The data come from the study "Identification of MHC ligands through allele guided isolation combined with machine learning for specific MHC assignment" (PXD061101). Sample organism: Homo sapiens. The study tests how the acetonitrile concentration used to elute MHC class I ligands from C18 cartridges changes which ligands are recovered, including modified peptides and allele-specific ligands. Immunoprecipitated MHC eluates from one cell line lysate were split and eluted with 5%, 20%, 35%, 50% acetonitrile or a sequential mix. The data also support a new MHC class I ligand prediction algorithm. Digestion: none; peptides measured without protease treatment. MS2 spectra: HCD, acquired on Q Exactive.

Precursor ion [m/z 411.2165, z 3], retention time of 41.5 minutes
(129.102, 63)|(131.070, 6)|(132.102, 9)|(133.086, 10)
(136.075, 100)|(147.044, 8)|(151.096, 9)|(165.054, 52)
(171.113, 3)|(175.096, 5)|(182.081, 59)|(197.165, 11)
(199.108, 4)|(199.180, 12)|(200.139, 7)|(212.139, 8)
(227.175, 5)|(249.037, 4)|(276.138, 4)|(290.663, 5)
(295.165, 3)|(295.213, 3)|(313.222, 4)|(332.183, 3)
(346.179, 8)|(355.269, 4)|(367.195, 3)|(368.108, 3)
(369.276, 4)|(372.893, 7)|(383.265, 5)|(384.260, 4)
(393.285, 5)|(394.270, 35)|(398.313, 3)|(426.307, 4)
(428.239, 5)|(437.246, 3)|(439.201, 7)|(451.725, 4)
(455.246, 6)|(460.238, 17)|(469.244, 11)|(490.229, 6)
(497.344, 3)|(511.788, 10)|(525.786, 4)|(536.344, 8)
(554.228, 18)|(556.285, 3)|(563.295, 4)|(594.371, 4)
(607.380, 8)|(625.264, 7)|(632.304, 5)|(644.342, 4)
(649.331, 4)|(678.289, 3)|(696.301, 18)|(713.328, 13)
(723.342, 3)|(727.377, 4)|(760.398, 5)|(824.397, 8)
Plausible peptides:
1) KM[Oxidation]YDAAKLLY | 99%
Formula: C57H90N12O16S
Mass error: -3.4 ppm
Share of listed intensity explained: 50%
Protein: Clathrin heavy chain 1 (CLTC, Q00610)
Protein positions: 1209-1218
Species: Homo sapiens
Identified fragments:
(129.102, 63) "?"|(131.070, 6) "?"|(132.102, 9) "?"|(133.086, 10) "?"
(136.075, 100) "Y immonium"|(147.044, 8) "?"|(151.096, 9) "?"|(165.054, 52) "?"
(171.113, 3) "?"|(175.096, 5) "?"|(182.081, 59) "y1"|(197.165, 11) "?"
(199.108, 4) "?"|(199.180, 12) "LL-CO internal"|(200.139, 7) "AK internal"|(212.139, 8) "b2-CH4SO"
(227.175, 5) "LL internal"|(249.037, 4) "?"|(276.138, 4) "b2"|(290.663, 5) "?"
(295.165, 3) "y2"|(295.213, 3) "?"|(313.222, 4) "AKL internal"|(332.183, 3) "?"
(346.179, 8) "?"|(355.269, 4) "KLL internal"|(367.195, 3) "?"|(368.108, 3) "?"
(369.276, 4) "?"|(372.893, 7) "?"|(383.265, 5) "?"|(384.260, 4) "AAKL internal"
(393.285, 5) "?"|(394.270, 35) "?"|(398.313, 3) "?"|(426.307, 4) "AKLL internal"
(428.239, 5) "?"|(437.246, 3) "?"|(439.201, 7) "b3"|(451.725, 4) "?"
(455.246, 6) "?"|(460.238, 17) "b8-H2O++"|(469.244, 11) "b8++"|(490.229, 6) "b4-CH4SO"
(497.344, 3) "?"|(511.788, 10) "?"|(525.786, 4) "b9++"|(536.344, 8) "y4"
(554.228, 18) "b4"|(556.285, 3) "?"|(563.295, 4) "?"|(594.371, 4) "?"
(607.380, 8) "y5"|(625.264, 7) "b5"|(632.304, 5) "b6-CH4SO"|(644.342, 4) "?"
(649.331, 4) "?"|(678.289, 3) "b6-H2O"|(696.301, 18) "b6"|(713.328, 13) "?"
(723.342, 3) "?"|(727.377, 4) "?"|(760.398, 5) "b7-CH4SO"|(824.397, 8) "b7"